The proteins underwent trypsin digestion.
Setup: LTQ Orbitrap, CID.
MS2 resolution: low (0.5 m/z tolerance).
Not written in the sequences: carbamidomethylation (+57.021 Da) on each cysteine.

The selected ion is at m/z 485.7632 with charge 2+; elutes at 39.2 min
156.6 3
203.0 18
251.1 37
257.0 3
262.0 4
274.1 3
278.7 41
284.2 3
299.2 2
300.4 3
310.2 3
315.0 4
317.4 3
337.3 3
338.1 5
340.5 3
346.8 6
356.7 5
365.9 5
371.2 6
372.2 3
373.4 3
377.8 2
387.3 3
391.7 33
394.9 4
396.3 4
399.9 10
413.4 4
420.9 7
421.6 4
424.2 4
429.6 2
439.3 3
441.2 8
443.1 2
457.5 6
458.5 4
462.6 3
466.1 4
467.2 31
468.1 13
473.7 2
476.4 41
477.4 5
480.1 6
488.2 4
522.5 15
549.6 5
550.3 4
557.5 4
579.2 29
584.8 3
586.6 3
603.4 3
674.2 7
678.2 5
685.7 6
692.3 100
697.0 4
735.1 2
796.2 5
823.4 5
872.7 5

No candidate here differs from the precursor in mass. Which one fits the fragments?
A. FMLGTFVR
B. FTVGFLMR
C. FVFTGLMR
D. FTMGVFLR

FMLGTFVR, listed as A.

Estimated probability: 0.99
Fragment annotation: 251.1 = a2; 257.0 = y2-NH3; 274.1 = y2; 278.7 = b2; 476.4 = parent-H2O++; 579.2 = y5; 692.3 = y6; 796.2 = b7; 823.4 = y7